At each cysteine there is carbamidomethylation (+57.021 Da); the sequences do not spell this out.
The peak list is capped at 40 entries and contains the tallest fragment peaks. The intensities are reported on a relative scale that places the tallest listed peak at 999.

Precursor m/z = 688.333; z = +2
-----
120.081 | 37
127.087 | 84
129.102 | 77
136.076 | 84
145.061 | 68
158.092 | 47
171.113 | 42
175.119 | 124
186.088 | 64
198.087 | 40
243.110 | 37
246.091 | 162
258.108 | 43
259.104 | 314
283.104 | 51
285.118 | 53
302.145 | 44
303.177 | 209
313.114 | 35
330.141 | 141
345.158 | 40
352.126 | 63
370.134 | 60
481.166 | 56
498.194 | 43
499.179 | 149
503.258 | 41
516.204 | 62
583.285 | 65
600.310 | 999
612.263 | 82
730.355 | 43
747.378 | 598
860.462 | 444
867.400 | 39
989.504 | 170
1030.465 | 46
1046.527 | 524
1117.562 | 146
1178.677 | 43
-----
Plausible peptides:
#1 SGNAGELFPAEQR [99%]
Modifications: none; Calculated mass: 1374.6528 Da; Matched intensity: 84%; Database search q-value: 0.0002; Observed mass: 1374.651 Da; Order not fixed by the main ion series: S1-G2, A10-E11
Peak annotations:
  600.310 y5
  747.378 y6
  1046.527 y9
  860.462 y7
  259.104 b3
  303.177 y2
  989.504 y8
  499.179 b6-NH3
  1117.562 y10
  330.141 b4
  175.119 y1
  612.263 b7-NH3
  145.061 b2
  583.285 y5-NH3
  186.088 internal-NA
  516.204 b6
  370.134 b5-NH3
  158.092 y1-NH3
  302.145 a4
  498.194 b6-H2O
  730.355 y6-NH3
  258.108 internal-EQ
  503.258 y4
  120.081 F immonium
  243.110 internal-GNA
  313.114 b4-NH3

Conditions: The biological material was derived from Verticillium dahliae JR2. Experimental condition: strain: JR2; material: mycelium; medium: simulated xylem medium; time: 2 days; extract: GFP pull-down eluate. The enzyme used for digestion was trypsin. The instrument in this experiment was Q Exactive HF. The software merged each recognised isotope cluster into one peak at charge 1.